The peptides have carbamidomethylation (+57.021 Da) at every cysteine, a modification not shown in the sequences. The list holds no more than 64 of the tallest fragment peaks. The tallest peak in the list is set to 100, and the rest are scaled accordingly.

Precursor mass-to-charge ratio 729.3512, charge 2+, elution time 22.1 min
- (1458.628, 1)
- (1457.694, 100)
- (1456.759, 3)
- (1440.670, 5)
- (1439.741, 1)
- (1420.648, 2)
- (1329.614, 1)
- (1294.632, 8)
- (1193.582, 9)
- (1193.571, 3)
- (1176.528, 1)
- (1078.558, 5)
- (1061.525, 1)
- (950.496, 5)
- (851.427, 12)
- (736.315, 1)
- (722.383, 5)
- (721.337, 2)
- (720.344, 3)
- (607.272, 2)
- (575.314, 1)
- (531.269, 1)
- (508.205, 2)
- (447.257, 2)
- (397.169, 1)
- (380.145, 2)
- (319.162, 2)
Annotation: 319.162 y3; 380.145 b3; 447.257 y4; 508.205 b4; 531.269 y9-NH3^2; 575.314 y5; 607.272 b5; 720.344 parent-H2O^2; 722.383 y6; 736.315 b6; 851.427 y7; 950.496 y8; 1061.525 y9-NH3; 1078.558 y9; 1193.582 y10; 1294.632 y11; 1457.694 parent
ID: YTDQVEFQKGDK (0.99)
Molecular formula: C64H96N16O23
Precursor mass error: +3.0 ppm
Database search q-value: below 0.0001
Residues the ladder does not order: G10-K12

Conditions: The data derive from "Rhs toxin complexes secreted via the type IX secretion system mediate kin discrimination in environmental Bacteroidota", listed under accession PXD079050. Material from Chryseobacterium nematophagum was analysed. Overnight culture supernatants were filtered and proteins precipitated with TCA, then digested with trypsin by FASP. Peptides were run by nanoLC on a C18 Aurora column coupled to a timsTOF HT in DDA-PASEF mode. Experimental condition: material: culture supernatant (secreted proteins); time: overnight culture; extract: TCA precipitation. The peptides result from digestion with trypsin. Data were collected on timsTOF HT.